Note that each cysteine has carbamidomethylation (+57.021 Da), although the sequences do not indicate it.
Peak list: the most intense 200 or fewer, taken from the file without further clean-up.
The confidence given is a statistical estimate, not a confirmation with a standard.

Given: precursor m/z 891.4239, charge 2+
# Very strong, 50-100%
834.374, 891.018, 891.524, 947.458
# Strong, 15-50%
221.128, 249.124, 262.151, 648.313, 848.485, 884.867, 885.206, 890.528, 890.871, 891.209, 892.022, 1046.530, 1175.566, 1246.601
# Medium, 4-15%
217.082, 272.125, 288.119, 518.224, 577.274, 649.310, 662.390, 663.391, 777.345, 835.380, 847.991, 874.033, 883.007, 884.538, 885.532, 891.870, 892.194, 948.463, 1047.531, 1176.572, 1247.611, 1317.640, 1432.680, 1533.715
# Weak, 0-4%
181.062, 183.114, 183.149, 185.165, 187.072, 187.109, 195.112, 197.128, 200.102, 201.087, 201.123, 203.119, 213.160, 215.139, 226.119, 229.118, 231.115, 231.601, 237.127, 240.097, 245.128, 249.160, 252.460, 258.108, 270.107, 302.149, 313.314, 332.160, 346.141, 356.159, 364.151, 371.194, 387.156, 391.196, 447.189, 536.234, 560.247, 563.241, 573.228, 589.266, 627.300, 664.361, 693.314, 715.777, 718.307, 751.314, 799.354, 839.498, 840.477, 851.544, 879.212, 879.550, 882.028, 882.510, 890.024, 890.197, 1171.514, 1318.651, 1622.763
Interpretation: TFTDAAEVIGEAWESR
Confidence: confident
Modifications: none; Calculated mass: 1780.8268 Da; Precursor mass error: +3.6 ppm; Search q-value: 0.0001; Observed mass: 1780.833 Da; Stretches of unproven order: T1-F2, S15-R16
Peaks accounted for:
185.165: internal-VI-CO
187.072: internal-DA
201.087: internal-AE
201.123: internal-EV-CO
213.160: internal-VI
217.082: internal-TD
221.128: a2
229.118: internal-EV
231.115: b2-H2O
245.128: y2-NH3
249.124: b2
258.108: internal-DAA
262.151: y2
270.107: internal-TDA-H2O
272.125: internal-AAE
288.119: internal-TDA
332.160: b3-H2O
346.141: internal-FTD-H2O
364.151: internal-FTD
371.194: internal-AAEV
391.196: y3
447.189: b4-H2O
518.224: b5-H2O
536.234: b5
560.247: y4-NH3
577.274: y4
589.266: b6-H2O
648.313: y5
649.310: y5 isotope
718.307: b7-H2O
777.345: y6
834.374: y7
835.380: y7 isotope
947.458: y8
948.463: y8 isotope
1046.530: y9
1047.531: y9 isotope
1175.566: y10
1176.572: y10 isotope
1246.601: y11
1247.611: y11 isotope
1317.640: y12
1318.651: y12 isotope
1432.680: y13
1533.715: y14

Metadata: Sample conditions: organism: Escherichia coli prey with Bdellovibrio bacteriovorus predator; strain: B. bacteriovorus HD100 Δbd0875 on E. coli S17-1; material: empty bdelloplasts enriched by Percoll gradient; genotype: predator deletion of bd0875 (MIDAS adhesin). Cleavage enzyme: trypsin. The fragmentation method was HCD, and the measurements were made on Q Exactive.